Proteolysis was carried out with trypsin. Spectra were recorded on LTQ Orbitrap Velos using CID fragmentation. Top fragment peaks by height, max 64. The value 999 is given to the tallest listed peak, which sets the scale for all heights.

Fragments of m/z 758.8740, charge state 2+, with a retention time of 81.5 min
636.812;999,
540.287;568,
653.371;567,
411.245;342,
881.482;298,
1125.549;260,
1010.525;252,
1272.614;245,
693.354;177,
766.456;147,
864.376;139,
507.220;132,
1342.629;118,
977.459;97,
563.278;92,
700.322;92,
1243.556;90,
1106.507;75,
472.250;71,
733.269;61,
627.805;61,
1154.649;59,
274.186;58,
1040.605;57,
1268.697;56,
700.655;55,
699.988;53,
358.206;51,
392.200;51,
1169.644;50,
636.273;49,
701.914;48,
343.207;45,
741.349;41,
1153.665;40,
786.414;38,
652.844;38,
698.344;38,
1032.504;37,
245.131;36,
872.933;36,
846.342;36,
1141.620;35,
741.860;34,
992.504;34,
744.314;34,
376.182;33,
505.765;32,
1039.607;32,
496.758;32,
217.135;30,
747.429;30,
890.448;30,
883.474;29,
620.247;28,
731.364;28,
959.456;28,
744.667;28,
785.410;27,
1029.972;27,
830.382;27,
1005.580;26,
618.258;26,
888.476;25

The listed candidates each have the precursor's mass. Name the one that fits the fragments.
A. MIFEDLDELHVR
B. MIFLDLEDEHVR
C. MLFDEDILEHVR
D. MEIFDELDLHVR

MLFDEDILEHVR, choice C. Looking at matched b and y ions, we get 16 for A, 14 for B, 22 for C and 8 for D.

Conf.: 0.99
Fragment assignments: y10^2 (636.812); y4 (540.287); y5 (653.371); y3 (411.245); y7 (881.482); y9 (1125.549); y8 (1010.525); y10 (1272.614); y11^2 (693.354); y6 (766.456); b7 (864.376); b4 (507.220); b11 (1342.629); b8 (977.459); y9^2 (563.278); b10 (1243.556); b9 (1106.507); y10-H2O^2 (627.805); y2 (274.186); b3 (392.200); b5 (636.273); b2 (245.131); y8-H2O (992.504); y8^2 (505.765); y8-H2O^2 (496.758); a2 (217.135); b8-H2O (959.456); b5-H2O (618.258)